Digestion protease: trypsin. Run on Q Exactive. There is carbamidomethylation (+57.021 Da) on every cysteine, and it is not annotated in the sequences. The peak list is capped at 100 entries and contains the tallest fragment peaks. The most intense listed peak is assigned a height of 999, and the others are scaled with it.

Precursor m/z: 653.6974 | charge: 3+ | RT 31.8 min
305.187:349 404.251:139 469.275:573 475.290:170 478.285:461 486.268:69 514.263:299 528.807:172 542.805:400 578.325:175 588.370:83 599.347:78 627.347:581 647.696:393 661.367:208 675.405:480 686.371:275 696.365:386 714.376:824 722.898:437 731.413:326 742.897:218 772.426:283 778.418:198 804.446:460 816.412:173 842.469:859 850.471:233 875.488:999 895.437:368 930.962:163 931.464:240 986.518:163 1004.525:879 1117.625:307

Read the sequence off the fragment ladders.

Given a precursor m/z of 653.6974 and a charge of 3+, the neutral mass equals 1958.070 Da.

Take water plus a proton (19.018) as the start and read the y series from the C-terminus:
y ion 305.187: +286.169 = a gap, not read here
y ion 404.251: +99.064 = V
y ion 475.290: +71.039 = A
y ion 588.370: +113.080 = L/I
y ion 675.405: +87.035 = S
y ion 804.446: +129.041 = E
y ion 875.488: +71.042 = A
y ion 1004.525: +129.037 = E
y ion 1117.625: +113.100 = L/I
Interval from the last y ion to the full peptide (MH+): 841.45 = a gap, not read here

b series from the N-terminal end, starting value H+ (1.007):
b ion 514.263: +513.256 = a gap, not read here
b ion 627.347: +113.084 = L/I
b ion 714.376: +87.029 = S
b ion 842.469: +128.093 = K

Sequence with mass gaps: [513.256]LSKLEAESLAV[286.169]. L is written for L/I.

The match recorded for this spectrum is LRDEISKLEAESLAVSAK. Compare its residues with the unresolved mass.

The gap of 513.256 is LRDE, calculated 513.255.
The gap of 286.169 is SAK, calculated 286.164.
Total: 1958.068 Da calculated, 1958.070 Da from the precursor.

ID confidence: 0.99
Interpreted peaks:
- 305.187: y3
- 404.251: y4
- 469.275: b8-H2O 2+
- 475.290: y5
- 478.285: b8 2+
- 486.268: a4
- 514.263: b4
- 542.805: b9 2+
- 578.325: b10 2+
- 588.370: y6
- 627.347: b5
- 647.696: precursor-H2O 3+
- 675.405: y7
- 686.371: b12 2+
- 696.365: b6-H2O
- 714.376: b6
- 742.897: b13 2+
- 778.418: b14 2+
- 804.446: y8
- 842.469: b7
- 875.488: y9
- 986.518: y10-H2O
- 1004.525: y10
- 1117.625: y11